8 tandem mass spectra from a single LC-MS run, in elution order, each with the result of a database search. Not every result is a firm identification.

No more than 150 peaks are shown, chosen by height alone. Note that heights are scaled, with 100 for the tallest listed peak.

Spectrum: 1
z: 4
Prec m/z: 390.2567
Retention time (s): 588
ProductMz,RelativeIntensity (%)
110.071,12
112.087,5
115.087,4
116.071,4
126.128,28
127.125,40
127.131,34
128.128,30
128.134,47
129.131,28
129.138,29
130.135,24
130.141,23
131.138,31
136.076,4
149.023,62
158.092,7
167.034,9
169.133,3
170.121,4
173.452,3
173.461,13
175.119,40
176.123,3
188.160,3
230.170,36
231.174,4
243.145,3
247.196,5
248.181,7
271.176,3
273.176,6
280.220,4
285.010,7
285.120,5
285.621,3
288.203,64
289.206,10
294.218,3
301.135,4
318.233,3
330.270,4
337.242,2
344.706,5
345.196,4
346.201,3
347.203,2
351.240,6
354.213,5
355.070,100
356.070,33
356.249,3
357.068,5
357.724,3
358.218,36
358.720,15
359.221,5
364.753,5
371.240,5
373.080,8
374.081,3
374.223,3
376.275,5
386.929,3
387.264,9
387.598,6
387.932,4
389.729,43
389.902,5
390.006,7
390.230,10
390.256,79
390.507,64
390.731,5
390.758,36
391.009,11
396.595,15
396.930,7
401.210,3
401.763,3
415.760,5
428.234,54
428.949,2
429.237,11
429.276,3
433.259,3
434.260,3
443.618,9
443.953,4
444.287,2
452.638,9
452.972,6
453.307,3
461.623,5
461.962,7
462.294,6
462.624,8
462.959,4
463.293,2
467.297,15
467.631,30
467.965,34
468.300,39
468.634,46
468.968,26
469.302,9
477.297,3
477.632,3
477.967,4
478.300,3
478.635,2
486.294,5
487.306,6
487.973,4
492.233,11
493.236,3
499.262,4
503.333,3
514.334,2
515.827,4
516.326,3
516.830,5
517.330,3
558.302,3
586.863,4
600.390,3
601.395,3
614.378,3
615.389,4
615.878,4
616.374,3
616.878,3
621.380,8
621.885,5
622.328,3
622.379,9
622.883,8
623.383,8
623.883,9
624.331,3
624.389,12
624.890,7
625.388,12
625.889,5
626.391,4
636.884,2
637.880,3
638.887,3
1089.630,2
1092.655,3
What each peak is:
175.119	y1
371.240	y3
364.753	y4^2
429.276	y5^2
486.294	y6^2
294.218	b1^2
351.240	b2^2
415.760	b3^2
396.595	b4^3
428.949	b5^3
158.092	y1-NH3
354.213	y3-NH3
390.256	prec^4
112.087	imm(R-NH3)
230.170	cleaved tag
126.128	tag reporter
127.125	tag reporter
127.131	tag reporter
128.128	tag reporter
128.134	tag reporter
129.131	tag reporter
129.138	tag reporter
130.135	tag reporter
130.141	tag reporter
131.138	tag reporter
176.123	y1 iso1
231.174	cleaved tag iso1
390.507	prec^4 iso1
390.758	prec^4 iso2
391.009	prec^4 iso3
396.930	b4^3 iso1
Interpretation: [+229.1629]-K[+229.1629]NEK[+229.1629]PVR (prob. 90%)
Precursor mass error: +0.4 ppm | Explained intensity: 37% | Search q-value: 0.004 | Species: Homo sapiens | Stretches of unproven order: none

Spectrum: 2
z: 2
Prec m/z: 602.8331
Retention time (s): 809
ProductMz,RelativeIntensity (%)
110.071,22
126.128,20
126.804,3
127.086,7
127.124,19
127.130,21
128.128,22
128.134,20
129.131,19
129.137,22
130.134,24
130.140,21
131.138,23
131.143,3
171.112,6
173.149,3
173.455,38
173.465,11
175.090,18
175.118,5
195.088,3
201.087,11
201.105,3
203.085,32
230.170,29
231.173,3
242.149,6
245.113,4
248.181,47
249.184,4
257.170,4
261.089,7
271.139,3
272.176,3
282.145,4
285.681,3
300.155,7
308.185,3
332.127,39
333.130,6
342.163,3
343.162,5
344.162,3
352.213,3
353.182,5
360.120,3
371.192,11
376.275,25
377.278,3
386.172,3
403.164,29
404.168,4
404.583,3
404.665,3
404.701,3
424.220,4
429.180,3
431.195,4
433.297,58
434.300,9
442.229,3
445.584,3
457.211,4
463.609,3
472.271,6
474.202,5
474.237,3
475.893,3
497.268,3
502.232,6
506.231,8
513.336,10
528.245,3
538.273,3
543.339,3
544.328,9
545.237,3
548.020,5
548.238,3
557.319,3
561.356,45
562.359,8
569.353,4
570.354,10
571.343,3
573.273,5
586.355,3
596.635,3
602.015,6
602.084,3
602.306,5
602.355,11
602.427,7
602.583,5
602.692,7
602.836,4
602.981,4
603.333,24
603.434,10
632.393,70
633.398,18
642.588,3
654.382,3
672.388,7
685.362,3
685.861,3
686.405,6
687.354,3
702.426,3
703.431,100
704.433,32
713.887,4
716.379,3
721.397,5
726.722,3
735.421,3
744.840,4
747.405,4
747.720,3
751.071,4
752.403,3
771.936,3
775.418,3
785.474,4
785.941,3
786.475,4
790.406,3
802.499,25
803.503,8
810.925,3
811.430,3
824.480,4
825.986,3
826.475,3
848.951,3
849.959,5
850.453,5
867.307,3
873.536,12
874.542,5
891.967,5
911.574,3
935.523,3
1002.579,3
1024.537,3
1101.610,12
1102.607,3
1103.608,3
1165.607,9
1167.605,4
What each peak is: none
Interpretation: unidentified

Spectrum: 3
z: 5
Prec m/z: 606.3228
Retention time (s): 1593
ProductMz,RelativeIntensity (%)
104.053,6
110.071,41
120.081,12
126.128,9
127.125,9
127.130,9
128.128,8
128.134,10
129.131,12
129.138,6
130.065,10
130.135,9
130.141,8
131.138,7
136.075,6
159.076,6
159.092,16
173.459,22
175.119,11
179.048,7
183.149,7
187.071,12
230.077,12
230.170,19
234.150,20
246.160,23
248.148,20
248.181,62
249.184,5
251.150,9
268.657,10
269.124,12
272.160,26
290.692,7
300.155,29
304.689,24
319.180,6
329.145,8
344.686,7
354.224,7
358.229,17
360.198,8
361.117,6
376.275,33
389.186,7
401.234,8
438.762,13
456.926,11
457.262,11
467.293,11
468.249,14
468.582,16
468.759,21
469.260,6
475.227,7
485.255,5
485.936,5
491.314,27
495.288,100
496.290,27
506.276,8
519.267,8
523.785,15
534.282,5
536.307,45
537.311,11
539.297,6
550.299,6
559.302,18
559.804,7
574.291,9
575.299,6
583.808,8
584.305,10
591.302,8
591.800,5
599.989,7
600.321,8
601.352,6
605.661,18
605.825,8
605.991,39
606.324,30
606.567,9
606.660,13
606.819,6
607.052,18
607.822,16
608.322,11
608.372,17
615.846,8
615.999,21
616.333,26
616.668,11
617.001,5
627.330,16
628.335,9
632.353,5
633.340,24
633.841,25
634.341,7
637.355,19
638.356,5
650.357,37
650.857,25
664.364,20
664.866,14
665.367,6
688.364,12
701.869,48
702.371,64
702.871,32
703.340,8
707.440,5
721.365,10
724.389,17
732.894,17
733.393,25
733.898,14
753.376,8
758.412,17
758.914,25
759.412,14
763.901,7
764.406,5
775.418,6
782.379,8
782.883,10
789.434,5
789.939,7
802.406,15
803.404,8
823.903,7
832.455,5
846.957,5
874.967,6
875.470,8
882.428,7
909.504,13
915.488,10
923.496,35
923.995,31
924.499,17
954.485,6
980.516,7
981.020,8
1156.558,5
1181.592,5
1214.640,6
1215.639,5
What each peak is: none
Interpretation: no peptide assigned

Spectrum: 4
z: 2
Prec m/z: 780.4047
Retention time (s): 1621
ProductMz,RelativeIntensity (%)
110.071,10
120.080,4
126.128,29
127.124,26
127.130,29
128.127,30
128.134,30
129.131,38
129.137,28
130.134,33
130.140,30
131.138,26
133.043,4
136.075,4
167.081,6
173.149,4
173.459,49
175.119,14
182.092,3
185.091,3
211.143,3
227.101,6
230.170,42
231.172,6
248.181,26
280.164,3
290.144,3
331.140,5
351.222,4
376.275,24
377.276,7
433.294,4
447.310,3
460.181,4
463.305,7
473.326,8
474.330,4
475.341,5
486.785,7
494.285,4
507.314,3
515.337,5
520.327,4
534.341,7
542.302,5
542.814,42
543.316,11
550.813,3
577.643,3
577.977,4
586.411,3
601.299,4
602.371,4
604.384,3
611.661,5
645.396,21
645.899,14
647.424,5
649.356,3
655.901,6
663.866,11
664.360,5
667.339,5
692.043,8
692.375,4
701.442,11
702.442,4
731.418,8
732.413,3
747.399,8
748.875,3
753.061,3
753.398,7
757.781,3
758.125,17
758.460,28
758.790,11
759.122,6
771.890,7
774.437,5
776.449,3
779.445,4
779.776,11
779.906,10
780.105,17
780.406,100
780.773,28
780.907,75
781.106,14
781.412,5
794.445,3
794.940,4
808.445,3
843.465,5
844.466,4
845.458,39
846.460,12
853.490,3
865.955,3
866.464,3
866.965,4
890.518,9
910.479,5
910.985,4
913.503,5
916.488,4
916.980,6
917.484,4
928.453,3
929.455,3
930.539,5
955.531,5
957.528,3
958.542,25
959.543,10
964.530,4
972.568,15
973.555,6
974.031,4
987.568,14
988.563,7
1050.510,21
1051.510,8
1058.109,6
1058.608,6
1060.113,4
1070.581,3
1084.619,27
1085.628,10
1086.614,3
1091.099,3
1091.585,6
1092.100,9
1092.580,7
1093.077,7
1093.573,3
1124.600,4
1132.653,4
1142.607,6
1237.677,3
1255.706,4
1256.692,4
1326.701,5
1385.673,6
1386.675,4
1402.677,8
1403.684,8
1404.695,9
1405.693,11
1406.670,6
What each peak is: none
Interpretation: unassigned

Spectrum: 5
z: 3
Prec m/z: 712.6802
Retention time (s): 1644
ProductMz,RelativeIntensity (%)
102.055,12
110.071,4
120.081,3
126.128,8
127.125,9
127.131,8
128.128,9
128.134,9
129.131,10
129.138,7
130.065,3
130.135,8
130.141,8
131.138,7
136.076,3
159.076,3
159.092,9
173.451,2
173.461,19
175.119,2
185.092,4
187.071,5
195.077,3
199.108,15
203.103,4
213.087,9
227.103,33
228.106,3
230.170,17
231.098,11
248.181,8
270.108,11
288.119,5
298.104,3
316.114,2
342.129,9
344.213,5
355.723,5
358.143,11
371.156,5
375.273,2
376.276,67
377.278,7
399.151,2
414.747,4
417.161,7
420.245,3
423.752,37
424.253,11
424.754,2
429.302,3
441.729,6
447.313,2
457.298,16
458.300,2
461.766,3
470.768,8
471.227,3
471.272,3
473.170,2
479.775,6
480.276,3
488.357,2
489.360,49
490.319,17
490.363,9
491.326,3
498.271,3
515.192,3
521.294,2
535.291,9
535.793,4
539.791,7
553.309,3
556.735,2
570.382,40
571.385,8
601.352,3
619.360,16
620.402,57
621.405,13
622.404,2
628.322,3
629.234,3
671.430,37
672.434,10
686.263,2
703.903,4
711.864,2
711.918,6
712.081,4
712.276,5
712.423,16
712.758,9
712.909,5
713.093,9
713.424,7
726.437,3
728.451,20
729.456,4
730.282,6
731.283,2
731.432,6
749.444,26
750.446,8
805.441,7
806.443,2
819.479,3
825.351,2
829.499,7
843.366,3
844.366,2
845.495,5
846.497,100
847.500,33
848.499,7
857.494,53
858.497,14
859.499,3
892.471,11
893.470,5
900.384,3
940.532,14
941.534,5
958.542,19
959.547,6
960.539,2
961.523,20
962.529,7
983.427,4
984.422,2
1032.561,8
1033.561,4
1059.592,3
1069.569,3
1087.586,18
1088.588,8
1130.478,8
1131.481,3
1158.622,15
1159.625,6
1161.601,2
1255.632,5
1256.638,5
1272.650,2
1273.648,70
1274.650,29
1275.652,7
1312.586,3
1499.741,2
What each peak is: none
Interpretation: no reliable match

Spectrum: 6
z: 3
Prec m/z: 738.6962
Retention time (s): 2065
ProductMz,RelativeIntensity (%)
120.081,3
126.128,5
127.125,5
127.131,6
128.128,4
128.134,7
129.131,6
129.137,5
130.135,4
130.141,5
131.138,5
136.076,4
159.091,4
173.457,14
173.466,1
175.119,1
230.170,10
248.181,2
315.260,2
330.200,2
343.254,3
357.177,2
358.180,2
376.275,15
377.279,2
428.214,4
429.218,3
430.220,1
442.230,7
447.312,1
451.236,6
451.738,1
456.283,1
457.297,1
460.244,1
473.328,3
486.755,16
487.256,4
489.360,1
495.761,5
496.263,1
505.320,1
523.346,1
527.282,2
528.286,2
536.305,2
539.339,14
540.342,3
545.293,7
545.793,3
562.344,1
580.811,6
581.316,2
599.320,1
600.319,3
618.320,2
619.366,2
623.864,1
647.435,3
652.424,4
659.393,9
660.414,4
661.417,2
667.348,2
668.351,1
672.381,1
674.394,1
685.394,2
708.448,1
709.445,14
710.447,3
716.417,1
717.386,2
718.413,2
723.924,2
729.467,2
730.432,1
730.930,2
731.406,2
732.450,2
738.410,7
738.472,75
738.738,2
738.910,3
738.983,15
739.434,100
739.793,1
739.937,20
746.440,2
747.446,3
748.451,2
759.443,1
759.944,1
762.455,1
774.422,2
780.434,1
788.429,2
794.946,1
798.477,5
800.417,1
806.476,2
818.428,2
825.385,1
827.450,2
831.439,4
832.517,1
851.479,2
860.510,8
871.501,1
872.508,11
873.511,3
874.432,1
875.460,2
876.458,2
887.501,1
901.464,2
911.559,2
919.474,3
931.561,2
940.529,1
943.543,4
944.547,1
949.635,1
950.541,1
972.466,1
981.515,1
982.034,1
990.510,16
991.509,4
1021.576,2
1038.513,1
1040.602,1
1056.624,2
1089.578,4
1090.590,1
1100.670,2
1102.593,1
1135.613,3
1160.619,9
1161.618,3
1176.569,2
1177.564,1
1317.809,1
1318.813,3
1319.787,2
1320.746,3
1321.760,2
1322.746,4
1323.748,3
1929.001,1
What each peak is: none
Interpretation: none found
Part of the spectrum fits: [+229.1629]-INASTDSLAK[+229.1629] (2+, m/z 739.43): y1 376.275, y2 447.312, b2 457.297, b5 716.417, y5 762.455, b6 831.439, y7 950.541, y8 1021.576, b9 1102.593, y9 1135.613

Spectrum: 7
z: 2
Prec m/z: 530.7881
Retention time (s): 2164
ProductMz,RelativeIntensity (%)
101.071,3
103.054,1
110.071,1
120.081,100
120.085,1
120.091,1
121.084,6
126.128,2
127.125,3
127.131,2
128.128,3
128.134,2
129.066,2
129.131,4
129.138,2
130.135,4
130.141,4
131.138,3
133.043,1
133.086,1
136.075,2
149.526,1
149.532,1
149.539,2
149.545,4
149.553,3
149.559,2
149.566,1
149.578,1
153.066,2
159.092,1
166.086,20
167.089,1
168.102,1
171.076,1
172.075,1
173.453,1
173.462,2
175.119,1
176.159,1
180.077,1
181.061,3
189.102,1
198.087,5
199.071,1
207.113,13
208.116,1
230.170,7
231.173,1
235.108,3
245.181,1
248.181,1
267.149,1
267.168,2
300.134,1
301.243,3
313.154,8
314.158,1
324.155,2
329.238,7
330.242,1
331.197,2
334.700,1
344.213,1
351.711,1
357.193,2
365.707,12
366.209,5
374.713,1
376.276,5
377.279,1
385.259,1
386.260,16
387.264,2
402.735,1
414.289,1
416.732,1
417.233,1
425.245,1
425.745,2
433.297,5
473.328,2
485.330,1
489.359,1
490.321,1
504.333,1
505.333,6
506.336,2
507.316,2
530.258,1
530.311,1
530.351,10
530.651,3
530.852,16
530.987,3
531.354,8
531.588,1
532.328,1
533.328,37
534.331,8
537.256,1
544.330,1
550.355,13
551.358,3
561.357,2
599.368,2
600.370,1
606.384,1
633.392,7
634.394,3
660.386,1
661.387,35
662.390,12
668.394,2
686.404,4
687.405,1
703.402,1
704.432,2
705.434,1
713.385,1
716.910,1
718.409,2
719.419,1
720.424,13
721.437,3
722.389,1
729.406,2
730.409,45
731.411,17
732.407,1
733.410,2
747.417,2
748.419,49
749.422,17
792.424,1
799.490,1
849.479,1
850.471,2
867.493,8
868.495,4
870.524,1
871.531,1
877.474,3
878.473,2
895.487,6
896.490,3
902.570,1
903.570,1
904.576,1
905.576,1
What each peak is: none
Interpretation: none found

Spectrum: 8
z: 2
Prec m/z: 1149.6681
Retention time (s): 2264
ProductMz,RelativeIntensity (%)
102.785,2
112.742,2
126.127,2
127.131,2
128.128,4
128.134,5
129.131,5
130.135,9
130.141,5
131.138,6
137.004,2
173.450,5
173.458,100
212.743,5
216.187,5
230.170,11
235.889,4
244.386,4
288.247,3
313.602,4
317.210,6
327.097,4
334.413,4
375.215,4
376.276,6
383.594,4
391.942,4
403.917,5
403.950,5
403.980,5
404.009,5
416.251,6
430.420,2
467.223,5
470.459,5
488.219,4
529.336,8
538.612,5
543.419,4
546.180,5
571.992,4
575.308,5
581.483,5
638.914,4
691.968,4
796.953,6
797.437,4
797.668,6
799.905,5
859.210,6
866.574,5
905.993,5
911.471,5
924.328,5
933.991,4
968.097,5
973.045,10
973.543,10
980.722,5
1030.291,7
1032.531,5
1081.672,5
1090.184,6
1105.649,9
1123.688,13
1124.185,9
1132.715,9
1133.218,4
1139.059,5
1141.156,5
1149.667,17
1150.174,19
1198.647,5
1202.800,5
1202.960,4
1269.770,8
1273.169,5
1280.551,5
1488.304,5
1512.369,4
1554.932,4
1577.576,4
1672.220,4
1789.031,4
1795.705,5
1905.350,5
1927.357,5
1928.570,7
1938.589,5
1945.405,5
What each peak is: none
Interpretation: not identified

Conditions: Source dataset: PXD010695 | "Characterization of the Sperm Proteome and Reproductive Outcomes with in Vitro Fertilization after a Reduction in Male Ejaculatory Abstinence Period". Biological source: Homo sapiens. Sperm proteins digested with trypsin; label-free LC-MS/MS proteomics and analysis of lysine modifications (trimethyl, butyryl, propionyl, malonyl). Conditions of this sample: material: sperm from semen; clinical group: normal. Enzymatic digestion was performed using trypsin. Precursors were fragmented using HCD; instrument: Orbitrap Fusion.